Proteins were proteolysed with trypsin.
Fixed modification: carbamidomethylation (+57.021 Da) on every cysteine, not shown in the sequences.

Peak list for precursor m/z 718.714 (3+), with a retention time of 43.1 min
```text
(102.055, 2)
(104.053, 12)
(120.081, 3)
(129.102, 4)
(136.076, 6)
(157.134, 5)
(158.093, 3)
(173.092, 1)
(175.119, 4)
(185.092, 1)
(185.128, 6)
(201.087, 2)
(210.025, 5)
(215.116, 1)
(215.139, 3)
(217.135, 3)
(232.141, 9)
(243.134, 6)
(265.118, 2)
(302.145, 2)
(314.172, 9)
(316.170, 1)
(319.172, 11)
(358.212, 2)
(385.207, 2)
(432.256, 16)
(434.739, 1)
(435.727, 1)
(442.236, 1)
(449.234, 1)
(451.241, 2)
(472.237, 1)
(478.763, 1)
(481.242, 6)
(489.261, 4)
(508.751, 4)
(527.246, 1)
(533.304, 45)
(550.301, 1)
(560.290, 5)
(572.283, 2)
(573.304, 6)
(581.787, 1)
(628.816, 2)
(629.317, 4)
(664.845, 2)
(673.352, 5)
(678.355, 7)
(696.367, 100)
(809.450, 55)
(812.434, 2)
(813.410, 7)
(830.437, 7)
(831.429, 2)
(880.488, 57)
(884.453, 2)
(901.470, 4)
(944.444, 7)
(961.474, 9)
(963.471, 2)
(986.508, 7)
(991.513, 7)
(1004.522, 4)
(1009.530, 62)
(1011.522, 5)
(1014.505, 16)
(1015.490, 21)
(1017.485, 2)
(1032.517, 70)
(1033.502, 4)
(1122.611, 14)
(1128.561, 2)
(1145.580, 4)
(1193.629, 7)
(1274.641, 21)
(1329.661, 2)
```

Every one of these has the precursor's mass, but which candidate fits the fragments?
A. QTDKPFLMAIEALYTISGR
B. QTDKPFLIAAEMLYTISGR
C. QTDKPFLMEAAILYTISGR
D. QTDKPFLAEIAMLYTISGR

Option A, QTDKPFLMAIEALYTISGR. Matching b and y ions: 16 for A, 9 for B, 12 for C and 12 for D.

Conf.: very high, 99%
Matched peaks:
imm. E: 102.055
imm. M: 104.053
imm. F: 120.081
imm. Y: 136.076
int(AI-CO): 157.134
y_1-NH3: 158.093
int(EA-CO): 173.092
y_1: 175.119
int(AI): 185.128
int(EA): 201.087
y_2-NH3: 215.116
int(TI): 215.139
y_2: 232.141
int(IE): 243.134
int(YT): 265.118
y_3-NH3: 302.145
int(AIE): 314.172
int(LMA): 316.170
y_3: 319.172
int(PFL): 358.212
int(AIEA): 385.207
y_4: 432.256
b_8-H2O²⁺: 472.237
b_8²⁺: 481.242
y_5: 533.304
int(PFLMA): 560.290
b_10²⁺: 573.304
b_11-H2O²⁺: 628.816
b_11-NH3²⁺: 629.317
y_6-H2O: 678.355
y_6: 696.367
y_7: 809.450
b_7-H2O: 812.434
b_7-NH3: 813.410
b_7: 830.437
y_8: 880.488
b_8-NH3: 944.444
b_8: 961.474
y_9-H2O: 991.513
y_18-H2O²⁺: 1004.522
y_9: 1009.530
b_9-H2O: 1014.505
b_9-NH3: 1015.490
b_9: 1032.517
y_10: 1122.611
b_11: 1274.641